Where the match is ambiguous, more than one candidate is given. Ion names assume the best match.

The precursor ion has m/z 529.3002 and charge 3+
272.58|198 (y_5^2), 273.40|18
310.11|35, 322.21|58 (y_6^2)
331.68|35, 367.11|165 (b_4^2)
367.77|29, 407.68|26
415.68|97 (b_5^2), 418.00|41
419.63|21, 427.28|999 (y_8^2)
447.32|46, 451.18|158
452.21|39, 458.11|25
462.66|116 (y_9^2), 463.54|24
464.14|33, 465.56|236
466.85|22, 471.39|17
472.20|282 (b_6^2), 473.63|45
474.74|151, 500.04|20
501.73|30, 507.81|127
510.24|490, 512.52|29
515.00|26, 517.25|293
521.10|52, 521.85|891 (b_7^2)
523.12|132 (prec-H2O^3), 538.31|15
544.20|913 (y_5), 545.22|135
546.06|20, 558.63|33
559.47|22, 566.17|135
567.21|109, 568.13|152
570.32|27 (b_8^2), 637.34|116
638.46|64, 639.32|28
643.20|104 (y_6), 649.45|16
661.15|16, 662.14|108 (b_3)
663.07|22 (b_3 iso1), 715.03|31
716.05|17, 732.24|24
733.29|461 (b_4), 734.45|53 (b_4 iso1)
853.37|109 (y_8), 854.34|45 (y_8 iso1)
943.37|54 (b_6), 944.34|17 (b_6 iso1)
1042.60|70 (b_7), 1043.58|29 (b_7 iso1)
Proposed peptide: (+304.21)-EEVAPLVPSANR
Confidence in the match: 0.99
Modified residues: an iTRAQ 8-plex tag on the N-terminus | Elemental formula: C62[13C]7H116N19[15N]O22 | Calculated mass: 1584.8778 Da | Backbone bonds with an ion: 6 of 11 | Protein: Eukaryotic initiation factor 4F subunit p150 (TIF4631, P39935) | Position in protein: 567-578 | Protein's organism: Saccharomyces cerevisiae | Precursor neutral mass: 1584.879 Da

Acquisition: Species sampled: Saccharomyces cerevisiae. Enzyme: trypsin. Frag. method: CID. Low-resolution MS/MS; allow 0.5 m/z on fragment masses.